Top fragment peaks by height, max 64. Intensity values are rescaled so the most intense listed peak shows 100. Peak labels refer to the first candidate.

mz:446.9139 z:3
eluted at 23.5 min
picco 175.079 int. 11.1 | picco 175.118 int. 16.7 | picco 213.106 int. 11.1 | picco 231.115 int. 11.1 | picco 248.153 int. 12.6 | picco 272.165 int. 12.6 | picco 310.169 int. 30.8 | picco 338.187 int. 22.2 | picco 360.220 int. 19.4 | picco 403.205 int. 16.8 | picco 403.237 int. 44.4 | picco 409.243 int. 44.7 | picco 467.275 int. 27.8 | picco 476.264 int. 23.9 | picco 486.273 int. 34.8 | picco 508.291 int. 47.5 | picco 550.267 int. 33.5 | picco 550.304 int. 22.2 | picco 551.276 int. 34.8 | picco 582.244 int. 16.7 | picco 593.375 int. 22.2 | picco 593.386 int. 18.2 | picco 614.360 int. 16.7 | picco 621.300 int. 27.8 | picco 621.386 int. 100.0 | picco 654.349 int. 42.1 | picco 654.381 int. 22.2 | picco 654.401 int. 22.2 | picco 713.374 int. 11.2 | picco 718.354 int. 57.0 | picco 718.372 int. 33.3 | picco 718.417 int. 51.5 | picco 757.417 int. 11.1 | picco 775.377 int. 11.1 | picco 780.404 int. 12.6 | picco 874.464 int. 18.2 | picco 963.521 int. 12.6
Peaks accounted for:
175.118: y1
403.237: y3
550.267: y4
621.300: y5
718.354: y6
338.187: b3
508.291: b5
621.386: b6
718.417: b7
486.273: y4-CH4SO
593.375: a6
Rank 1: VTHAVLPAM(+15.99)VER (very strong)
Mods: oxidation on M9; Molecular formula: C58H99N17O17S; Theoretical neutral mass: 1337.7126 Da; Error: +5.5 ppm; Cleavages seen: 7 of 11; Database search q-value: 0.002; Residues the ladder does not order: V1-H3, A4-V5, V10-E11

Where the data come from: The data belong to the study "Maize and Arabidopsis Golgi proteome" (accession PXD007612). Species in the dataset: Arabidopsis thaliana and Zea mays. Protease for the digest: trypsin. For these measurements the instrument was TripleTOF 5600.